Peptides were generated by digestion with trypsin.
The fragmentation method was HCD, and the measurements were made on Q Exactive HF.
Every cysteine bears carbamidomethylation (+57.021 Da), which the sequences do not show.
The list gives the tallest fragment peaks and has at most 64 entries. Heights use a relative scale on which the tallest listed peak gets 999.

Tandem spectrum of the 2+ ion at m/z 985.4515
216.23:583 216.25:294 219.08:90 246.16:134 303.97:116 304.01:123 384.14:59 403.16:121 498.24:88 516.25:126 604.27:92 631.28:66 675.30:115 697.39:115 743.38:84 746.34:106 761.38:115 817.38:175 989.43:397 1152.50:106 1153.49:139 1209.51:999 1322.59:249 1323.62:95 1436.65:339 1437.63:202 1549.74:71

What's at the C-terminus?
Arginine, i.e. R.

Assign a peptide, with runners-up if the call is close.
AM[+15.9949]TTLNIGYGDAAAQDDAR [0.99]

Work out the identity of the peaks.
- 1209.51: y12
- 989.43: y10
- 1436.65: y14
- 1322.59: y13
- 817.38: y8
- 1153.49: y11 13C
- 246.16: y2
- 516.25: b5-H2O
- 403.16: b4-H2O
- 697.39: b7-CH4SO
- 675.30: y6
- 761.38: b7
- 746.34: y7
- 1152.50: y11
- 604.27: y5
- 219.08: b2
- 743.38: b7-H2O
- 1549.74: y15
- 631.28: b6-NH3

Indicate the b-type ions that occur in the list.
b2 and b7.

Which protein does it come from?
Guanine nucleotide-binding protein (G protein), alpha transducing activity polypeptide 1 (gnat1, Q90WX6), residues 83 to 101.